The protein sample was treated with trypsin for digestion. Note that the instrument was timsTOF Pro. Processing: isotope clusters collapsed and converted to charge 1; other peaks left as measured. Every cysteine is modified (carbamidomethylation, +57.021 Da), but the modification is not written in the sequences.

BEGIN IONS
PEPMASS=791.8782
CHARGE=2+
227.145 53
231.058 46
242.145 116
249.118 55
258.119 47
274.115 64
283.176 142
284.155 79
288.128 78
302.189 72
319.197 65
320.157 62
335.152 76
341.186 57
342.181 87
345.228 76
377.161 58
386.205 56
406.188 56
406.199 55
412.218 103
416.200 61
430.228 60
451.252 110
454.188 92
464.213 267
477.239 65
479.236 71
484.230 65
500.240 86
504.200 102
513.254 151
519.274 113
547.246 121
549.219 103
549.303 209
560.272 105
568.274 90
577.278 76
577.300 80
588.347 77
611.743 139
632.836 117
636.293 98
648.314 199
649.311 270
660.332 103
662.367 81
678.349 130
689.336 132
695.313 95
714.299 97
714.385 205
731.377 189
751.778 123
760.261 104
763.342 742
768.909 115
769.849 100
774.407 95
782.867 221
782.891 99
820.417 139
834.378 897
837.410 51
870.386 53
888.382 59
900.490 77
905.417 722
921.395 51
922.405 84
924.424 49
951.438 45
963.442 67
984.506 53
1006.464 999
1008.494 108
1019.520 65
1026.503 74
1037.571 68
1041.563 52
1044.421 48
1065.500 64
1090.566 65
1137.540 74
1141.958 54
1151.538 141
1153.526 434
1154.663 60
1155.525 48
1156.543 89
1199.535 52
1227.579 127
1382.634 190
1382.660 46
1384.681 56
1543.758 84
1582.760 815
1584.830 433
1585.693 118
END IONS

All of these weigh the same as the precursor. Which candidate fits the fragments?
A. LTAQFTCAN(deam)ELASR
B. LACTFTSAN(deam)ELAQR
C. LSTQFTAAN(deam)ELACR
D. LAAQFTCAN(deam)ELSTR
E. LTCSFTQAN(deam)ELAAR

Pick C, LSTQFTAAN(deam)ELACR.

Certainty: very high, 99%
Matched peaks: 335.152 = y2, 406.188 = y3, 519.274 = y4, 648.314 = y5, 763.342 = y6, 834.378 = y7, 905.417 = y8, 1006.464 = y9, 1153.526 = y10, 577.278 = y10 2+, 1382.634 = y12, 430.228 = b4, 577.300 = b5, 678.349 = b6, 820.417 = b8, 888.382 = y8-NH3, 568.274 = y10-H2O 2+, 284.155 = b3-H2O, 412.218 = b4-H2O, 560.272 = b5-NH3, 660.332 = b6-H2O, 731.377 = b7-H2O, 549.303 = a5, 782.867 = parent-H2O 2+, 1582.760 = parent, 464.213 = int STQF